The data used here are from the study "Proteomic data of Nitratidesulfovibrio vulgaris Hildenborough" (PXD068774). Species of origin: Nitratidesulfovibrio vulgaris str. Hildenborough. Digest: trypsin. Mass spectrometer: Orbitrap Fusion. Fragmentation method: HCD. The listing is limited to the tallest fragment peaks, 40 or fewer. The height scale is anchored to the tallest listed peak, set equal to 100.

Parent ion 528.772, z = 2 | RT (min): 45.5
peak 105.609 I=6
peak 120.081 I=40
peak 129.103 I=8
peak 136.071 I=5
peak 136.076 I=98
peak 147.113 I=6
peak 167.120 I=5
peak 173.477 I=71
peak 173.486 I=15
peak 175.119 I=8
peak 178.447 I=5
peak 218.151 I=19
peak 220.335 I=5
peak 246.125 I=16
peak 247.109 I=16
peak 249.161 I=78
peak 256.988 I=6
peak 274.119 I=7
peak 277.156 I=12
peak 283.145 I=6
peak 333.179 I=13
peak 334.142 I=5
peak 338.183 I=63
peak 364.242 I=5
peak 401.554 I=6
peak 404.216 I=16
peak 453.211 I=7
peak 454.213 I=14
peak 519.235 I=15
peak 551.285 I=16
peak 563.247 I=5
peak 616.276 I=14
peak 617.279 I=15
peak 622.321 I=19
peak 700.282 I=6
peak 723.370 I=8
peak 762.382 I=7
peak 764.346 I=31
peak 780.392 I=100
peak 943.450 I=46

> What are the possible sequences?
IYGTAFADAK (0.99)

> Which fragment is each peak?
immonium F at 120.081, y1-H2O+ at 129.103, immonium Y at 136.076, y1+ at 147.113, y2+ at 218.151, a2+ at 249.161, b2+ at 277.156, y3+ at 333.179, FAD internal at 334.142, y4+ at 404.216, y5+ at 551.285, y6+ at 622.321, y7+ at 723.370, y8-H2O+ at 762.382, y8+ at 780.392, y9+ at 943.450

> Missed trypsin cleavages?
None.

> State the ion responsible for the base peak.
The signal at m/z 780.392 corresponds to y8+, namely the last 8 residues (GTAFADAK), charge 1+.

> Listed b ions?
b2.

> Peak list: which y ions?
y1, y2, y3, y4, y5, y6, y7, y8 and y9.